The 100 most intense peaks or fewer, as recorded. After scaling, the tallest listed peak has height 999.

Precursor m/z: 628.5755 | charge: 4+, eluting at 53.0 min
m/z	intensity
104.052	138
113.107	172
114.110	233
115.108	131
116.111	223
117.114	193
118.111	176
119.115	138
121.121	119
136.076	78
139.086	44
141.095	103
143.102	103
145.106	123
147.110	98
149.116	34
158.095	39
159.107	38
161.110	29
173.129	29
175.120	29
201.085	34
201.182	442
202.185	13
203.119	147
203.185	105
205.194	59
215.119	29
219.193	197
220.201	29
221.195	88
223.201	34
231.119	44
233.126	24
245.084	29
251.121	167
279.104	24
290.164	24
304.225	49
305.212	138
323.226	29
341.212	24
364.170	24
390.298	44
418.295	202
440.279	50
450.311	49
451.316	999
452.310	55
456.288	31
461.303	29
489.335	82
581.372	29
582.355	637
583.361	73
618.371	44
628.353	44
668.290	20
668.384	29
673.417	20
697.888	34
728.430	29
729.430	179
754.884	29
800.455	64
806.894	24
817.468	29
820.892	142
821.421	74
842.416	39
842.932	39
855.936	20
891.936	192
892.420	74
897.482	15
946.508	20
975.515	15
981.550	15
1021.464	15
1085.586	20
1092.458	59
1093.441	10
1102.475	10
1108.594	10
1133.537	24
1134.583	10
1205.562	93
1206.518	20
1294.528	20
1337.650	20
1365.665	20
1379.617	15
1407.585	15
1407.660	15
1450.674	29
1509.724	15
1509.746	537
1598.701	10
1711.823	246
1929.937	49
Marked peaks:
ion	m/z
y1	451.316
y2	582.355
y3	729.430
y4	800.455
b1	418.295
b2	489.335
b3	618.371
b5	817.468
b6	946.508
b10	1509.746
b11++	820.892
b12	1711.823
b13++	891.936
b14	1929.937
b4-H2O	728.430
b7-NH3	1085.586
a1	390.298
int. AE	201.085
immonium M	104.052
immonium Y	136.076
whole tag	305.212
reporter	113.107
reporter	114.110
reporter	115.108
reporter	116.111
reporter	117.114
reporter	118.111
reporter	119.115
reporter	121.121
y2 isotope	583.361
Candidates, best first:
#1 (itraq8)-LAEQAERYEDMAAFMK(itraq8), firm, 99%
Chemical formula: C96[13C]14H175N27[15N]2O33S2
Share of listed intensity explained: 61%
Bonds covered: 11 of 15
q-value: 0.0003
From protein: 14-3-3 protein sigma (SFN, P31947)
Protein positions: 12-27
Protein's organism: Homo sapiens
Order not shown by the fragments: Q4-A5, R7-D10

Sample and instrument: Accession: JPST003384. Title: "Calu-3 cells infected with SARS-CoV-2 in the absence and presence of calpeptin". The sample analysed here came from Homo sapiens. For digestion, trypsin was used. Acquisition was done on TripleTOF 5600.